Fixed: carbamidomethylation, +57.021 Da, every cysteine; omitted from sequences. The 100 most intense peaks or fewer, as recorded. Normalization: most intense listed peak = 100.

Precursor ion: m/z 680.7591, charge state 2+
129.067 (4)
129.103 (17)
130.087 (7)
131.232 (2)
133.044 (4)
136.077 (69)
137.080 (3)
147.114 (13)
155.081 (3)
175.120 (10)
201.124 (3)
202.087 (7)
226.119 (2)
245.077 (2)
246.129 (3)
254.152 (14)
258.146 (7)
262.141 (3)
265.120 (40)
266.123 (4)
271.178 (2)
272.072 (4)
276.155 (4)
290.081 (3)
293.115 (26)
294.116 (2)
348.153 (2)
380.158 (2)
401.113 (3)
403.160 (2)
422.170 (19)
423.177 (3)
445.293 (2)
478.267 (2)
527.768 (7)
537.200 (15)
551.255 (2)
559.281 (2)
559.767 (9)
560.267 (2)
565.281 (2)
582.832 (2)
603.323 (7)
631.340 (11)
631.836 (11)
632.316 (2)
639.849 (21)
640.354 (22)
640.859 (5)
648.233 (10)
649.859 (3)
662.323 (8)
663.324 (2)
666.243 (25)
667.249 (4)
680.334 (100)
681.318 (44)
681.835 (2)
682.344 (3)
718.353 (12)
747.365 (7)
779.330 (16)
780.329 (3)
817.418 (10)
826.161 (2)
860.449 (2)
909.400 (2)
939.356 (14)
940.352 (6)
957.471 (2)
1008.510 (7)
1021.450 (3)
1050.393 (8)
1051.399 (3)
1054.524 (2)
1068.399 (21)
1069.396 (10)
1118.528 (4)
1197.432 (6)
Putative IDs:
#1 YEECIEDCDK - firm, 99%
Elemental formula: C54H81N13O24S2; Monoisotopic mass: 1359.4959 Da; Intensity explained: 47%; Bond coverage: 8 of 9; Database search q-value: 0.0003; Measured neutral mass: 1359.504 Da; Stretches of unproven order: E3-C4
Interpreted peaks:
| m/z | ion |
|---|---|
| 129.103 | y1-H2O |
| 130.087 | y1-NH3 |
| 133.044 | Imm-C(cam) |
| 136.077 | Imm-Y |
| 137.080 | Imm-Y isotope |
| 147.114 | y1 |
| 245.077 | int(ED) |
| 262.141 | y2 |
| 265.120 | a2 |
| 266.123 | a2 isotope |
| 272.072 | int(EC-H2O) |
| 290.081 | int(EC) |
| 293.115 | b2 |
| 294.116 | b2 isotope |
| 422.170 | y3 |
| 423.177 | y3 isotope |
| 537.200 | y4 |
| 648.233 | y5-H2O |
| 666.243 | y5 |
| 667.249 | y5 isotope |
| 779.330 | y6 |
| 780.329 | y6 isotope |
| 939.356 | b7 |
| 940.352 | b7 isotope |
| 1050.393 | y8-H2O |
| 1051.399 | y8-H2O isotope |
| 1068.399 | y8 |
| 1069.396 | y8 isotope |
| 1197.432 | y9 |

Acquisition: Sample: Arabidopsis thaliana. The sample: strain: Col-0; genotype: wild type; material: seedlings (cotyledons); treatment: lincomycin; time: 6 days after sowing; extract: soluble protein fraction. Digested with trypsin. The mass spectrometer used for acquisition was Q Exactive.